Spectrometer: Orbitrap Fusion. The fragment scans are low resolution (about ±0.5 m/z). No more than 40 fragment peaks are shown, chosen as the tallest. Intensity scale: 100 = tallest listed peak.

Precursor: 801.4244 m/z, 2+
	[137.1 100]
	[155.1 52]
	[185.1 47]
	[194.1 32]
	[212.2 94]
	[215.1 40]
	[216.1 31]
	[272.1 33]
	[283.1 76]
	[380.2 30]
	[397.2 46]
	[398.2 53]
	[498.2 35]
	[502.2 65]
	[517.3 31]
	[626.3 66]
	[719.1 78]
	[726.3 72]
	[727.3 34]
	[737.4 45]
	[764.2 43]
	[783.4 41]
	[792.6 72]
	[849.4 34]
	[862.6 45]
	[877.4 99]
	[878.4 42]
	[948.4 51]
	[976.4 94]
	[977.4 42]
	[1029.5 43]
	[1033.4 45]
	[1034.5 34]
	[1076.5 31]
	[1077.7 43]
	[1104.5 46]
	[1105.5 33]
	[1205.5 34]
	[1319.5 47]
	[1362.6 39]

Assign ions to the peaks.
155.1 → y1
212.2 → y2
283.1 → y3
397.2 → y4
498.2 → y5
626.3 → y7
502.2 → b4
764.2 → b6
877.4 → b7
976.4 → b8
1033.4 → b9
1104.5 → b10
1205.5 → b11
1319.5 → b12
137.1 → y1-H2O
792.6 → p-H2O²⁺
878.4 → b7 isotope
977.4 → b8 isotope
1034.5 → b9 isotope
1105.5 → b10 isotope

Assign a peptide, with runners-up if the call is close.
1. YR(+10)GDVYLVGATNAGK(+8) - almost certain, 99%

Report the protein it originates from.
Nitric oxide-associated protein 1 (NOA1, Q8NC60), residues 337 to 351.

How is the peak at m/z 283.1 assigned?
The ion at m/z 283.1 is y3, corresponding to the last 3 residues (AGK), charge 1+.